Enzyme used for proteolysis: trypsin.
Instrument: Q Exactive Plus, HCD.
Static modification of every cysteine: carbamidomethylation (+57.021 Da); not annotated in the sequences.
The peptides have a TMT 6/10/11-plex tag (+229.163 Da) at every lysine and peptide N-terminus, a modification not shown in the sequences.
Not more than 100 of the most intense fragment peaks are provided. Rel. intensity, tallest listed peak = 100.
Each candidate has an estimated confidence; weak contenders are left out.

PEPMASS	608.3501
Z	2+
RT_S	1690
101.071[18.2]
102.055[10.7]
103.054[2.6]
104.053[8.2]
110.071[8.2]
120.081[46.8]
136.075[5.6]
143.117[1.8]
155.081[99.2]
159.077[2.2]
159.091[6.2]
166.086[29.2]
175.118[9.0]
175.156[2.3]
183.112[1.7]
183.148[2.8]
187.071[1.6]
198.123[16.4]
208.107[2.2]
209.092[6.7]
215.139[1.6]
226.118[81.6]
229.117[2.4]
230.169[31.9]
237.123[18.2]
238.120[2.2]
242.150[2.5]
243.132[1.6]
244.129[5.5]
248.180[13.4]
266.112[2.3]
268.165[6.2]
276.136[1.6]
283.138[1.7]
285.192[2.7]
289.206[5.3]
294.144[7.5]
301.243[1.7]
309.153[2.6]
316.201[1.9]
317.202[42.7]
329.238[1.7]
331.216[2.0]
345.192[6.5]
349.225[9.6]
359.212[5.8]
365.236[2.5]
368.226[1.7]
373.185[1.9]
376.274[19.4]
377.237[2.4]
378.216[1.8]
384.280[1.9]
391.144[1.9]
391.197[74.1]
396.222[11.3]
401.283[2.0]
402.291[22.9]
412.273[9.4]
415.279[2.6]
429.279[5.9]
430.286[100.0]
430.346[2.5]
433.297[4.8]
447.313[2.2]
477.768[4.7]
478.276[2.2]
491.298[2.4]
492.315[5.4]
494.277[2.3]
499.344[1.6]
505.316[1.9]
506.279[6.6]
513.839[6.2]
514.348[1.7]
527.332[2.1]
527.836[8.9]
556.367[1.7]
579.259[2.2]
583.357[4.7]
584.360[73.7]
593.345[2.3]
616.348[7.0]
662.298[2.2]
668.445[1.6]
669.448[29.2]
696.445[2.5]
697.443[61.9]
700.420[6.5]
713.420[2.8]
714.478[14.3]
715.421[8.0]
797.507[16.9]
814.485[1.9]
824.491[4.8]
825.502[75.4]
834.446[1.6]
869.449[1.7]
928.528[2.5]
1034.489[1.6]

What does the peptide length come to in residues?
Peptide length = 10 residues.

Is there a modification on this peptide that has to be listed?
No, there is none to report.

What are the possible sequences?
SIPGLQPGAF
Est. probability: 99%

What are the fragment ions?
| m/z | ion |
|---|---|
| 430.286 | b2 |
| 155.081 | internal PG |
| 226.118 | internal QP |
| 825.502 | b6 |
| 391.197 | y4 |
| 584.360 | b4 |
| 697.443 | b5 |
| 120.081 | F immonium |
| 317.202 | b1 |
| 230.169 | whole tag |
| 166.086 | y1 |
| 669.448 | a5 |
| 402.291 | a2 |
| 101.071 | Q immonium |
| 237.123 | y2 |
| 797.507 | a6 |
| 198.123 | internal QP-28 |
| 396.222 | internal PGLQ |
| 412.273 | b2-18 |
| 294.144 | y3 |
| 268.165 | internal IPG |
| 289.206 | a1 |
| 242.150 | internal LQ |
| 373.185 | y4-18 |
| 556.367 | a4 |
| 283.138 | internal QPG |
| 499.344 | a3 |
| 276.136 | y3-18 |

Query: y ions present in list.
y1, y2, y3 and y4.

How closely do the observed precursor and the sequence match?
Referenced to the computed m/z of 608.3504, the error is -0.5 ppm.